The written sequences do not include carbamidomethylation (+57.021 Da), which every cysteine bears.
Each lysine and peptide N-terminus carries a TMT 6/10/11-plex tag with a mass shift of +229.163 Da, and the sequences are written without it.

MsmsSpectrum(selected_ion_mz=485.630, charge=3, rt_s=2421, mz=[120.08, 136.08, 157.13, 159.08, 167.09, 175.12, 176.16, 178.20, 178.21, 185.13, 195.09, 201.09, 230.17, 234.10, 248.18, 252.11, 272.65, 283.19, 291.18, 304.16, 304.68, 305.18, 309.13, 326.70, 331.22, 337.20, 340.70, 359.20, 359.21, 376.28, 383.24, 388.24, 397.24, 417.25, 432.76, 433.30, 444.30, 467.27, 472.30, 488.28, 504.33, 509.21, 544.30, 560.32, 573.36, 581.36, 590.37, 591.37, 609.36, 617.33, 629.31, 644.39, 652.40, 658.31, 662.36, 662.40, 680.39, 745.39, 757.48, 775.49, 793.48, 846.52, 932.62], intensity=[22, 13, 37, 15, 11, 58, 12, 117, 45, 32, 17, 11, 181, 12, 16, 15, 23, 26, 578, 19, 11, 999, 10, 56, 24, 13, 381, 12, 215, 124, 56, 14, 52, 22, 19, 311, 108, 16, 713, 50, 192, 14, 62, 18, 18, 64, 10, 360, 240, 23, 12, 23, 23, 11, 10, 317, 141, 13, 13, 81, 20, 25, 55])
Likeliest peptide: EIHALASAGK
Confidence: very strong
Modified residues: only the fixed ones
Chemical formula: C59[13C]8H113N15[15N]2O18
Theoretical neutral mass: 1453.8659 Da
Intensity explained: 77%
Bond coverage: 9 of 9
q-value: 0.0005
Protein's organism: Mus musculus
Precursor neutral mass: 1453.868 Da
Order not shown by the fragments: none
Annotated peaks: AL-CO internal = 157.13; AS internal = 159.08; AL internal = 185.13; tag ion = 230.17; b3++ = 305.18; a1 = 331.22; b4++ = 340.70; b1 = 359.21; y1 = 376.28; b5-H2O++ = 388.24; b5++ = 397.24; b6++ = 432.76; y2 = 433.30; a2 = 444.30; b7-H2O++ = 467.27; b2 = 472.30; y3 = 504.33; y4-H2O = 573.36; a3 = 581.36; y4 = 591.37; b3 = 609.36; y5-H2O = 644.39; a4 = 652.40; y5 = 662.40; b4 = 680.39; y6-H2O = 757.48; y6 = 775.49; b5 = 793.48; y7 = 846.52

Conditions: Sample organism: Mus musculus. Conditions of this sample: run type: fraction series; material: liver; genotype: Hlcs floxed; time: 24 h fasted; tmt mix: eGFP-injected control and iCre-injected Hlcs liver knockout; fraction: 6. The protease used was trypsin. MS2 spectra: HCD, acquired on Orbitrap Fusion Lumos.